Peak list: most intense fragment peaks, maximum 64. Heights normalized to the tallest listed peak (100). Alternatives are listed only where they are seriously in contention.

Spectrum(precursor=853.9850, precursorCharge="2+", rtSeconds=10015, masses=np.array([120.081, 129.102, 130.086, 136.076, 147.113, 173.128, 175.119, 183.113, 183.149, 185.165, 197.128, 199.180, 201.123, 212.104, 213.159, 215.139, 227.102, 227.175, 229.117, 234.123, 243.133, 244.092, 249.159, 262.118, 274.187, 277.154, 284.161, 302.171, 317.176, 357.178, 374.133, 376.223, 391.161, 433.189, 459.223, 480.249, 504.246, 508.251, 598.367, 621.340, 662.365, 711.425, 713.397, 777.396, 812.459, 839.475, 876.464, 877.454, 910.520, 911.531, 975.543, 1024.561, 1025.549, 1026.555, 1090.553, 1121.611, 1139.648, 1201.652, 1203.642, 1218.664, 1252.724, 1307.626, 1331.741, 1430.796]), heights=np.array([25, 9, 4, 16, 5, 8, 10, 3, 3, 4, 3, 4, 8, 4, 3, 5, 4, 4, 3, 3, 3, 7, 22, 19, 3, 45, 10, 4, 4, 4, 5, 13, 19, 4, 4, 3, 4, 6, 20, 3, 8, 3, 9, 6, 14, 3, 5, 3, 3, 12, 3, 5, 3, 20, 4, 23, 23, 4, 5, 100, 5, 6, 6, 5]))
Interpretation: IYVLPPNAQILFYR (confident)
Theoretical neutral mass: 1705.9556 Da
Mass error: -0.1 ppm
Intensity explained: 49%
Taxon: Schistosoma mansoni
Neutral mass: 1705.955 Da
Order not fixed by the main ion series: I1-Y2, I10-Y13
Marked peaks: 120.081 [Imm-F], 136.076 [Imm-Y], 175.119 [y1], 185.165 [internal-VL-28], 199.180 [internal-IL-28], 212.104 [internal-PN], 213.159 [internal-VL], 227.175 [internal-IL], 249.159 [a2], 277.154 [b2], 376.223 [b3], 508.251 [internal-PPNAQ], 711.425 [y5], 839.475 [y6], 910.520 [y7], 1024.561 [y8], 1121.611 [y9], 1218.664 [y10], 1331.741 [y11]
Looks chimeric with: FNEILDVVDGIM(ox)VAR (2+, m/z 853.95): 262.118 [b2], 391.161 [b3], 504.246 [b4], 662.365 [y6], 777.396 [y7], 876.464 [y8], 1090.553 [y10], 1203.642 [y11]

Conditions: Taxonomy: Schistosoma mansoni. Adult worms perfused from mice at 45 days, fixed in RNAlater, microdissected; sonicated, RapiGest denaturation, reduction/alkylation, trypsin digestion; nano-LC-MS/MS DDA on Q Exactive HF, Orbitrap Fusion (CID/HCD) or Q Exactive (geLC). Recorded for this sample: material: male posterior third (back end); time: adult, 45 days after mouse infection; sex: male. Cleaved with trypsin.